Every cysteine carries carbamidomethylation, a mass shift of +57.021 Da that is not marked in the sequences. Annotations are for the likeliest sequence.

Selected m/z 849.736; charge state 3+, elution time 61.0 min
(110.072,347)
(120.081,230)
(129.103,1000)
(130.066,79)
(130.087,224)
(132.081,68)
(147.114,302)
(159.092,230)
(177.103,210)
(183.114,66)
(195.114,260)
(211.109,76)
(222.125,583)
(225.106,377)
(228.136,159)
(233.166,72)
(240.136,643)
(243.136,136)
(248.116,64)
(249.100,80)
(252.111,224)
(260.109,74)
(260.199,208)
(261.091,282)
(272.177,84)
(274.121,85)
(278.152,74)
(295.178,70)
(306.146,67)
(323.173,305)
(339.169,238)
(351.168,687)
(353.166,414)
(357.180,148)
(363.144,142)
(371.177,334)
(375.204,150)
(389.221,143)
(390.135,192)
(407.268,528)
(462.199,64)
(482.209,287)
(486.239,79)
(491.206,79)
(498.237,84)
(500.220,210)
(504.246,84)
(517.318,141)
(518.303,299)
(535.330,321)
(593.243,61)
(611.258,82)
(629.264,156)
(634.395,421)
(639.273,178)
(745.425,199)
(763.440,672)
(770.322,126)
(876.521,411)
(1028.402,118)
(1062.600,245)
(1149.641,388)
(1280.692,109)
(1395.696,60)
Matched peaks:
H immonium: 110.072
F immonium: 120.081
y1-H2O: 129.103
y1-NH3: 130.087
y1: 147.114
W immonium: 159.092
b2-H2O: 222.125
internal-VQ: 228.136
b2: 240.136
internal-IE: 243.136
internal-HN: 252.111
internal-MQ: 260.109
y2: 260.199
internal-ME: 261.091
internal-SW: 274.121
internal-EVQ-H2O: 339.169
b3-H2O: 353.166
internal-EVQ: 357.180
b3: 371.177
internal-VQF: 375.204
internal-QFL: 389.221
internal-MEE: 390.135
y3: 407.268
b4-H2O: 482.209
b4: 500.220
internal-EVQF: 504.246
y4-H2O: 517.318
y4-NH3: 518.303
y4: 535.330
b5-H2O: 611.258
b5: 629.264
y5: 634.395
y6-H2O: 745.425
y6: 763.440
y7: 876.521
y8: 1062.600
y9: 1149.641
Top hit: (-17.03)-QKMEEMQQHNMSWIEVQFLK
Chance of being right: 99%
PTMs: cyclisation to pyroglutamate on the N-terminus | Chemical formula: C112H171N29O33S3 | Theoretical neutral mass: 2546.1756 Da | Explained intensity: 74% | Taxon: Homo sapiens | Precursor neutral mass: 2546.186 Da | Stretches of unproven order: Q1-K2, M6-M11

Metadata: The specimen is from Homo sapiens. Proteins were cut into peptides with trypsin. Tandem mass spectra were obtained by HCD.